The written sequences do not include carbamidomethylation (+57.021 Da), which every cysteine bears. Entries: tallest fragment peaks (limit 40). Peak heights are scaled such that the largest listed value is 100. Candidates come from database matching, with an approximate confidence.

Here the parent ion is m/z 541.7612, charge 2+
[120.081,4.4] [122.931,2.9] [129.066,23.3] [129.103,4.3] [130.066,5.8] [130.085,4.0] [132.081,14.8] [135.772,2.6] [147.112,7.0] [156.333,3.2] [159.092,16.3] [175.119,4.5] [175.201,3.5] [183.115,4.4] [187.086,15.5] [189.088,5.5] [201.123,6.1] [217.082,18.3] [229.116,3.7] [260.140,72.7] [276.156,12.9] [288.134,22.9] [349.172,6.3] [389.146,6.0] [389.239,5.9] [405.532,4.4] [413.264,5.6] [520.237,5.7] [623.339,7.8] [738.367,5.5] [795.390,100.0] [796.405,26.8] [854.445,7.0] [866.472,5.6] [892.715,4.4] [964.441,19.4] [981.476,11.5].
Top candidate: TWGDSFIEK
Confidence: high
Modifications: none
Calculated mass: 1081.5080 Da
Precursor mass error: -0.2 ppm
Cleavages seen: 7 of 8
Precursor neutral mass: 1081.508 Da
Fragment assignments: F immonium at 120.081 | y1-H2O at 129.103 | y1-NH3 at 130.085 | y1 at 147.112 | W immonium at 159.092 | a2 at 260.140 | y2 at 276.156 | b2 at 288.134 | y3 at 389.239 | y5 at 623.339 | y6 at 738.367 | y7 at 795.390 | y8-NH3 at 964.441 | y8 at 981.476

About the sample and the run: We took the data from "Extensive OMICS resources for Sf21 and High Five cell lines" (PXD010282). The study's record names Spodoptera frugiperda and Trichoplusia ni. Recorded for this sample: strain: High Five; material: cells; extract: tryptic peptides, high pH reversed-phase prefractionated; method: MaxQuant Andromeda peak list, HCD FTMS. enzyme=trypsin. These are deconvoluted peaks, so an ion of higher charge, the precursor included, can appear at its 1+ m/z.